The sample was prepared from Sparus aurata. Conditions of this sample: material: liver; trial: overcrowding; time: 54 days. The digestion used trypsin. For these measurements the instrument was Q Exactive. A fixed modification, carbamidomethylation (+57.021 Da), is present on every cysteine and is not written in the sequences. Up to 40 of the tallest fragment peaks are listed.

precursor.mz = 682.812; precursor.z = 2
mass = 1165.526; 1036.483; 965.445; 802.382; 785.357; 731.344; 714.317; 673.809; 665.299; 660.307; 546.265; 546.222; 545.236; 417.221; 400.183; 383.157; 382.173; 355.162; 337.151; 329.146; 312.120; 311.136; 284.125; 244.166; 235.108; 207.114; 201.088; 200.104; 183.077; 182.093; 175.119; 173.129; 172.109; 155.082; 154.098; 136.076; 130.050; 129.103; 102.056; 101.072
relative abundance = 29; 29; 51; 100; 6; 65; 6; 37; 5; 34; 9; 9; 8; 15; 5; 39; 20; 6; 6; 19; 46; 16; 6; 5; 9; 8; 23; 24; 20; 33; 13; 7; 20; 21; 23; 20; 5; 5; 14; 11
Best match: QAEAYAANENQR, 0.99
Calculated mass: 1363.6117 Da
Bonds covered: 9 of 11
Source protein: Dipeptidyl peptidase 3 (DPP3, A0A671VN76)
Taxon: Sparus aurata
Observed mass: 1363.609 Da
Order not shown by the fragments: Q1-A2, N10-Q11
Peak annotations: 101.072 is a1, 102.056 is E immonium, 136.076 is Y immonium, 172.109 is a2, 175.119 is y1, 182.093 is b2-H2O, 183.077 is b2-NH3, 200.104 is b2, 201.088 is internal AE, 207.114 is internal AY-CO, 235.108 is internal AY, 311.136 is b3-H2O, 312.120 is b3-NH3, 329.146 is b3, 382.173 is b4-H2O, 383.157 is b4-NH3, 400.183 is b4, 417.221 is y3, 545.236 is b5-H2O, 546.222 is b5-NH3, 546.265 is y4, 660.307 is y5, 673.809 is p-H2O++, 714.317 is y6-NH3, 731.344 is y6, 785.357 is y7-NH3, 802.382 is y7, 965.445 is y8, 1036.483 is y9, 1165.526 is y10